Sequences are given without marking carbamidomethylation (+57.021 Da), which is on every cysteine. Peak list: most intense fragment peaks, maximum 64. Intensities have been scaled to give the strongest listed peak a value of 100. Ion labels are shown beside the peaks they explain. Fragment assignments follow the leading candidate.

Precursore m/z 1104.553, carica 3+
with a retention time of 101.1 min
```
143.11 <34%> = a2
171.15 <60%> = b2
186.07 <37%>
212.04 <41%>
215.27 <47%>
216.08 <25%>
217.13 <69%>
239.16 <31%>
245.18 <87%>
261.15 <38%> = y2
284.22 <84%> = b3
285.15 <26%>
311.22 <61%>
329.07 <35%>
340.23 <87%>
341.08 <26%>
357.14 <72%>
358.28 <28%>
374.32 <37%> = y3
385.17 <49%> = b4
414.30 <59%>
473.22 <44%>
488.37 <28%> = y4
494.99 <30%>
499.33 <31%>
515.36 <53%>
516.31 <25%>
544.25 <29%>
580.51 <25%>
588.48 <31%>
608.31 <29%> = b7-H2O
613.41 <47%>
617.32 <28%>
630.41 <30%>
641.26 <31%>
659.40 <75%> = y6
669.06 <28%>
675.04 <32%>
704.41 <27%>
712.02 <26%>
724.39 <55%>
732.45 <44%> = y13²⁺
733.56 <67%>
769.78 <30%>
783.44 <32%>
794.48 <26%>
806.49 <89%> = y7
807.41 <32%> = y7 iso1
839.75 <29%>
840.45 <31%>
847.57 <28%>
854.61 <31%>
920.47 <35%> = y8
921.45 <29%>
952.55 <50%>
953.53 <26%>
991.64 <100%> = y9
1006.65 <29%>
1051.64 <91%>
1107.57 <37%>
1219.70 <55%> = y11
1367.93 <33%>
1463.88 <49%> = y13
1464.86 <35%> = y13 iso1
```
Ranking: {"GLITGPSGDPNKPWGSANVPFIDANFGNNLNK": 0.90}
Chemical formula: C148H223N41O46
Calculated mass: 3310.6371 Da
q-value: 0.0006
Source protein: Uncharacterized protein (FOXG_17014, A0A0J9WBF3)
Residues: 219-250

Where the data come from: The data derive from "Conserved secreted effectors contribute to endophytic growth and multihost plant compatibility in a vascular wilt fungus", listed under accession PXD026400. This one is from Fusarium oxysporum f. sp. lycopersici 4287. The sample: strain: 4287; extract: secreted proteins, 3 kDa cutoff concentrate, in-gel trypsin digest. Protease for the digest: trypsin. Mass spectrometer: LTQ Orbitrap Elite. MS2 resolution: low (0.5 m/z tolerance).